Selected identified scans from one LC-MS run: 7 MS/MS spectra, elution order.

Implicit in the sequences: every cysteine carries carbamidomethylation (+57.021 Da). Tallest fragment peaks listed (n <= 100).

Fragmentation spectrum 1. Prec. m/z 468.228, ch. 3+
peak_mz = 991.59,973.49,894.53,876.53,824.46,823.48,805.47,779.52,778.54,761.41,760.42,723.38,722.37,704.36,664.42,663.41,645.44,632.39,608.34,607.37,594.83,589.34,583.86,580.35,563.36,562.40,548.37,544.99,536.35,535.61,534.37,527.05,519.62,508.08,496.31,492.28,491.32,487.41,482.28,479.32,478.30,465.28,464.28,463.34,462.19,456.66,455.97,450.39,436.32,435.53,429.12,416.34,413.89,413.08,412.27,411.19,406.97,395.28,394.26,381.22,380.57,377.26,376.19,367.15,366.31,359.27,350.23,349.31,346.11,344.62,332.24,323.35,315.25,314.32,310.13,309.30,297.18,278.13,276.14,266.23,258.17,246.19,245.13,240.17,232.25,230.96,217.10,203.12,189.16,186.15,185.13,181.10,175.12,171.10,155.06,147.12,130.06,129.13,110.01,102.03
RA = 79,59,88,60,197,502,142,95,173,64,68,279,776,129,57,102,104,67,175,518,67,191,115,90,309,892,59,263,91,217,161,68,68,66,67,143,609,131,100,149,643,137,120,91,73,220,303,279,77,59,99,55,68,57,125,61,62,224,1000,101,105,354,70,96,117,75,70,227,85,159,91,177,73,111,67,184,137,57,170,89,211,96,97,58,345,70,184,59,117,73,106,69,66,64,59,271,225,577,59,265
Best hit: EGKPPATDETTEK
Reliability: 0.99
Intensity explained: 49% | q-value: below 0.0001 | From protein: Uncharacterized protein (TGME49_234270, S8GEH3)
Ions assigned: 102.03 (a1) | 129.13 (y1-H2O) | 147.12 (y1) | 189.16 (y3(2+)) | 258.17 (y2-H2O) | 276.14 (y2) | 297.18 (b3-H2O) | 332.24 (b7-H2O(2+)) | 359.27 (y3-H2O) | 377.26 (y3) | 394.26 (b4-H2O) | 412.27 (b4 or y7(2+)) | 463.34 (b9(2+)) | 478.30 (y4) | 479.32 (y4 M+1) | 491.32 (b5-H2O) | 496.31 (y9(2+)) | 544.99 (y10(2+)) | 580.35 (b6) | 589.34 (y5-H2O) | 607.37 (y5) | 608.34 (y5 M+1) | 663.41 (b7-H2O) | 722.37 (y6) | 723.38 (y6 M+1) | 823.48 (y7) | 824.46 (y7 M+1) | 894.53 (y8) | 973.49 (y9-H2O) | 991.59 (y9)

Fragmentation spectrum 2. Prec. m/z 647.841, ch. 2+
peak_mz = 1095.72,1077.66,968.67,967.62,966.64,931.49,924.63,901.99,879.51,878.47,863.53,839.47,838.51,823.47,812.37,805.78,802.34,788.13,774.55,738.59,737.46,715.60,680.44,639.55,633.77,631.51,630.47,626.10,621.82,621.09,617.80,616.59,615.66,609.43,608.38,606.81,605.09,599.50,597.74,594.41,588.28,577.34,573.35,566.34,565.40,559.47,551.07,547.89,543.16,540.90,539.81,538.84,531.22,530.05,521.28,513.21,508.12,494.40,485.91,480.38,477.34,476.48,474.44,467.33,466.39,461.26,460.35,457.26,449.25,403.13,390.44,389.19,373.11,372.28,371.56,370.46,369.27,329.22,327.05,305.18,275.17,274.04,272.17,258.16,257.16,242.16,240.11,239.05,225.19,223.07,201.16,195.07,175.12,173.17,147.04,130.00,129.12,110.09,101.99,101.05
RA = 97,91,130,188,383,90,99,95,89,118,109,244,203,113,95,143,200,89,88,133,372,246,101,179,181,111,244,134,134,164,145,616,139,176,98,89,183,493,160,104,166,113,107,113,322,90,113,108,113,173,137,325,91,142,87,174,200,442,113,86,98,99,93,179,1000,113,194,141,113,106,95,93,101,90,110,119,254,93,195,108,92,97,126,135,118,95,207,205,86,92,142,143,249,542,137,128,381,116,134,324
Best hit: SIQQTGDVPPPR
Reliability: 0.99
Intensity explained: 29% | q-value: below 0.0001 | From protein: Serine/threonine-protein phosphatase (TGME49_290170, S8GHS2)
Ions assigned: 173.17 (a2) | 175.12 (y1) | 201.16 (b2) | 272.17 (y2) | 329.22 (b3) | 369.27 (y3) | 457.26 (b4) | 466.39 (y4) | 467.33 (y4 M+1) | 538.84 (y10-H2O(2+)) | 565.40 (y5) | 566.34 (y5 M+1) | 680.44 (y6) | 737.46 (y7) | 738.59 (y7 M+1) | 838.51 (y8) | 966.64 (y9) | 967.62 (y9 M+1)

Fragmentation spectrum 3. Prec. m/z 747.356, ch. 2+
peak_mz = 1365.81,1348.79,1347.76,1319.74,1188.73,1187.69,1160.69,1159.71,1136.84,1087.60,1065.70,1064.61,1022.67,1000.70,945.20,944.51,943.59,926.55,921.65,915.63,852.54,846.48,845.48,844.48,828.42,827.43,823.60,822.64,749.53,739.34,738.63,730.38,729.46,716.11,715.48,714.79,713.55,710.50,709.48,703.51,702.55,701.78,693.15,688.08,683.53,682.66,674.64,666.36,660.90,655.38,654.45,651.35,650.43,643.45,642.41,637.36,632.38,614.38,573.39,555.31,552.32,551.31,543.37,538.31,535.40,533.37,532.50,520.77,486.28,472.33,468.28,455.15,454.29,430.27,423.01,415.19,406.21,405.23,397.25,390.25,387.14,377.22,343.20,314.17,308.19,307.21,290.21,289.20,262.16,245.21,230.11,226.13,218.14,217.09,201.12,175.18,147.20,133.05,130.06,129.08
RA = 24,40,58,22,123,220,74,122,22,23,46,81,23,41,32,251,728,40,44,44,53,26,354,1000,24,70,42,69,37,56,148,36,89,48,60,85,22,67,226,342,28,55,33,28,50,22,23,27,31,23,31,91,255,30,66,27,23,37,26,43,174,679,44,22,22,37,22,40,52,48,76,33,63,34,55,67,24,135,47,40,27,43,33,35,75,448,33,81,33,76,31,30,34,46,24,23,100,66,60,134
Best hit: REEQVSDVPFCK
Reliability: 0.99
Intensity explained: 64% | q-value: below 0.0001 | From protein: Transmembrane protein (TGME49_243690, S8F701)
Ions assigned: 129.08 (a1 or y1-H2O) | 147.20 (y1) | 289.20 (y2-H2O) | 307.21 (y2) | 397.25 (b3-H2O) | 415.19 (b3) | 454.29 (y3) | 533.37 (y4-H2O) | 543.37 (b4) | 551.31 (y4) | 552.32 (y4 M+1) | 614.38 (a5) | 632.38 (y5-H2O) | 642.41 (b5) | 643.45 (b5 M+1) | 650.43 (y5) | 651.35 (y5 M+1) | 729.46 (b6) | 730.38 (b6 M+1) | 738.63 (precursor-H2O(2+)) | 827.43 (b7-NH3) | 828.42 (b7-NH3 M+1) | 844.48 (b7) | 845.48 (b7 M+1) | 852.54 (y7) | 926.55 (b8-NH3) | 943.59 (b8) | 944.51 (b8 M+1) | 1022.67 (b9-H2O) | 1159.71 (a10) | 1187.69 (b10) | 1188.73 (b10 M+1) | 1347.76 (b11) | 1348.79 (b11 M+1)

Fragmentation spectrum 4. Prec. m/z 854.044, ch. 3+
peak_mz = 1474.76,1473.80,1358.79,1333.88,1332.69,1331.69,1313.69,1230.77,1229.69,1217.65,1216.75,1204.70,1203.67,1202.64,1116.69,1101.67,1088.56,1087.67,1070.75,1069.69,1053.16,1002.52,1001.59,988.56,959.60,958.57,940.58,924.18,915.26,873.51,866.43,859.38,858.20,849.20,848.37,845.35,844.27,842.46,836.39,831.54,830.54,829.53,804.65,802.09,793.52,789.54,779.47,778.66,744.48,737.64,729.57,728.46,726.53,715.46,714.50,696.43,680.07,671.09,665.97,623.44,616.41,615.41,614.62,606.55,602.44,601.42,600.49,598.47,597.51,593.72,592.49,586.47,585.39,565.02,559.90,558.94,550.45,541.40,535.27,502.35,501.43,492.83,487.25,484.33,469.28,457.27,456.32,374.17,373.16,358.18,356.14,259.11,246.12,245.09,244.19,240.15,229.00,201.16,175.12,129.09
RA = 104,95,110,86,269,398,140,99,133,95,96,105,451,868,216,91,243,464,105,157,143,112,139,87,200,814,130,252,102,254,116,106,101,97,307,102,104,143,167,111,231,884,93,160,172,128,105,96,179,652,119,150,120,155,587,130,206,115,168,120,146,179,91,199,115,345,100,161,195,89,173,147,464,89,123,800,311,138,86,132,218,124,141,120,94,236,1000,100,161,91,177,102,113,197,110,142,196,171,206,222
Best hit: KEDKNEEQDLEDEEDEEPLAR
Reliability: 0.99
Intensity explained: 64% | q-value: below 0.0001 | From protein: Transmembrane protein (TGME49_246580, A0A125YJ87)
Ions assigned: 175.12 (y1) | 229.00 (y4(2+)) | 456.32 (y4) | 457.27 (y4 M+1) | 484.33 (b4-NH3) | 501.43 (b4 or b8(2+)) | 558.94 (b9(2+)) | 585.39 (y5) | 586.47 (y5 M+1) | 606.55 (b10-H2O(2+)) | 615.41 (b5 or b10(2+)) | 671.09 (b11-H2O(2+)) | 680.07 (b11(2+)) | 714.50 (y6) | 715.46 (y6 M+1) | 737.64 (b12(2+)) | 744.48 (b6) | 802.09 (b13(2+)) | 829.53 (y7) | 830.54 (y7 M+1) | 848.37 (precursor-H2O(3+)) | 866.43 (b14(2+)) | 873.51 (b7) | 924.18 (b15(2+)) | 940.58 (y8-H2O) | 958.57 (y8) | 959.60 (y8 M+1) | 988.56 (b16(2+)) | 1001.59 (b8) | 1002.52 (b8 M+1) | 1053.16 (b17(2+)) | 1087.67 (y9) | 1088.56 (y9 M+1) | 1101.67 (b18(2+)) | 1116.69 (b9) | 1202.64 (y10) | 1203.67 (y10 M+1) | 1216.75 (y20(2+)) | 1229.69 (b10) | 1230.77 (b10 M+1) | 1331.69 (y11) | 1332.69 (y11 M+1) | 1358.79 (b11) | 1473.80 (b12) | 1474.76 (b12 M+1)

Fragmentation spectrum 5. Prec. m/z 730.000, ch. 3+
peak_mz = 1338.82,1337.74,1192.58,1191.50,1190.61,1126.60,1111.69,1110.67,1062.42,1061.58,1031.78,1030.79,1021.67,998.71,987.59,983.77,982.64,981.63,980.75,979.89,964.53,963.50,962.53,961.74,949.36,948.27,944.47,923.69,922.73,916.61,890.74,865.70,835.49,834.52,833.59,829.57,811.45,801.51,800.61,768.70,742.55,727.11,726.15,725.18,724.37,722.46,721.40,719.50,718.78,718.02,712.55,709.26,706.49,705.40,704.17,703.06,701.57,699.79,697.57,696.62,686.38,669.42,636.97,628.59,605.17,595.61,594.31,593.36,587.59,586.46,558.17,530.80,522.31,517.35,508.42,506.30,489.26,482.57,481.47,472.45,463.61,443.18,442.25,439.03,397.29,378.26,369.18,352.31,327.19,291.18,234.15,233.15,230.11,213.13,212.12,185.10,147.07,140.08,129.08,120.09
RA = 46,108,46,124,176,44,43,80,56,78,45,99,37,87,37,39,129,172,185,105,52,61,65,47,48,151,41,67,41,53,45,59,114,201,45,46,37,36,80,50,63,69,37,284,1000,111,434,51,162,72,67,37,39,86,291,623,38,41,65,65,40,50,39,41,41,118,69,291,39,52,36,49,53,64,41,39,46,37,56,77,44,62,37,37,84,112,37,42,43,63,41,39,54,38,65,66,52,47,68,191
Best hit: QTDDEM(ox)RSVEFLQSQSGSK
Reliability: 0.99
Intensity explained: 37% | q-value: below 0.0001 | From protein: Uncharacterized protein (TGME49_252630, A0A125YXK6)
Ions assigned: 120.09 (imm. F) | 212.12 (b2-H2O) | 230.11 (b2) | 234.15 (y2) | 291.18 (y3) | 327.19 (b3-H2O) | 378.26 (y4) | 442.25 (b4-H2O) | 443.18 (b4-NH3) | 489.26 (y5-NH3) | 506.30 (y5) | 593.36 (y6) | 594.31 (y6 M+1) | 721.40 (y7) | 722.46 (y7 M+1) | 724.37 (precursor-H2O(3+)) | 727.11 (y13(2+)) | 800.61 (y14(2+)) | 834.52 (y8) | 835.49 (y8 M+1) | 979.89 (y17(2+)) | 1030.79 (y18(2+)) | 1110.67 (y10) | 1111.69 (y10 M+1)

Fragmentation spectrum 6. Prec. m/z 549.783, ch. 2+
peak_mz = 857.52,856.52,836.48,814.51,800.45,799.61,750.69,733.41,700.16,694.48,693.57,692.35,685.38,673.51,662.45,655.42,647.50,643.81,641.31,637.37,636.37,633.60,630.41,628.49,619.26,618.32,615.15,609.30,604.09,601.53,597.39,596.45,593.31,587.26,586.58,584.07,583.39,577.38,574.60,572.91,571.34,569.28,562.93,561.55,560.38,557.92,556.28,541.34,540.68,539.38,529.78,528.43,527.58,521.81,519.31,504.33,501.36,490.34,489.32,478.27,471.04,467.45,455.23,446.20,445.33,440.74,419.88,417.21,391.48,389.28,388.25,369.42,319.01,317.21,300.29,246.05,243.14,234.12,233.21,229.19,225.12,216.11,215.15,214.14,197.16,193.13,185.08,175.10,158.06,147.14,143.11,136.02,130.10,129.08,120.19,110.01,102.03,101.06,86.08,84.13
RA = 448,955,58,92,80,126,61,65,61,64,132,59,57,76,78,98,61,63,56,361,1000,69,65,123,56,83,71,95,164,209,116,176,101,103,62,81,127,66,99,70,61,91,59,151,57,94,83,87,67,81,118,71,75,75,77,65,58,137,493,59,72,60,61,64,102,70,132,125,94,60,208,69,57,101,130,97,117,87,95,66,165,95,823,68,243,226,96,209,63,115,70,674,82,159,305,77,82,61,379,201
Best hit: EIGYFTAAAR
Reliability: 0.99
Intensity explained: 50% | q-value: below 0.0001 | From protein: Clu domain-containing protein (TGME49_240380, S8F7I2)
Ions assigned: 86.08 (imm. L/I) | 102.03 (a1) | 120.19 (imm. F) | 136.02 (imm. Y) | 175.10 (y1) | 215.15 (a2) | 225.12 (b2-H2O) | 229.19 (y2-NH3) | 243.14 (b2) | 246.05 (y2) | 300.29 (b3 or y3-NH3) | 317.21 (y3) | 388.25 (y4) | 389.28 (y4 M+1) | 445.33 (b4-H2O) | 489.32 (y5) | 490.34 (y5 M+1) | 618.32 (y6-H2O) | 636.37 (y6) | 637.37 (y6 M+1) | 856.52 (y8) | 857.52 (y8 M+1)

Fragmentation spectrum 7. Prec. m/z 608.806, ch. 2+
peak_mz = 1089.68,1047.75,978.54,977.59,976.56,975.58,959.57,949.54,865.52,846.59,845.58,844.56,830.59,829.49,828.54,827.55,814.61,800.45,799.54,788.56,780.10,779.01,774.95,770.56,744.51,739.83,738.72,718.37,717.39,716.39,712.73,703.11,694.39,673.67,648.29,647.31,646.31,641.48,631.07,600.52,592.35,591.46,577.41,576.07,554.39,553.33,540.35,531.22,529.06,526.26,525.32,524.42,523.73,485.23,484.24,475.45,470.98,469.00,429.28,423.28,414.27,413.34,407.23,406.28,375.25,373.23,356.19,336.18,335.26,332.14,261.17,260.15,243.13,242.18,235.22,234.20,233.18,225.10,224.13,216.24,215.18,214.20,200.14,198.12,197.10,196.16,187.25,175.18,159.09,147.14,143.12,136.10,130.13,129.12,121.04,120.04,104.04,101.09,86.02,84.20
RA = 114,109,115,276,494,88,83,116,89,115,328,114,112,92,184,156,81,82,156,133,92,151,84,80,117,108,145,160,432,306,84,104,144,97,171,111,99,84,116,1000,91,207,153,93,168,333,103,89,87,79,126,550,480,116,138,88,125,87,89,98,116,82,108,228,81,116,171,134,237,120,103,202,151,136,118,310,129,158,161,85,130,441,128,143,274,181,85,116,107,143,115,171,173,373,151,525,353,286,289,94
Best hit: QLMQYFATSK
Reliability: 0.99
Intensity explained: 28% | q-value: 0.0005 | From protein: Myosin H (TGME49_243250, A0A125YQD4)
Ions assigned: 101.09 (a1) | 104.04 (imm. M) | 120.04 (imm. F) | 129.12 (y1-H2O) | 136.10 (imm. Y) | 147.14 (y1) | 214.20 (a2) | 224.13 (b2-H2O) | 234.20 (y2) | 242.18 (b2) | 335.26 (y3) | 356.19 (b3-NH3) | 373.23 (b3) | 406.28 (y4) | 484.24 (b4-NH3) | 553.33 (y5) | 646.31 (b5-H2O) | 647.31 (b5-NH3) | 716.39 (y6) | 844.56 (y7) | 975.58 (y8)

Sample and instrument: The sample comes from Toxoplasma gondii. Peptides were generated by digestion with trypsin. The mass spectrometer used for acquisition was Orbitrap Eclipse. MS2 resolution: low (0.5 m/z tolerance).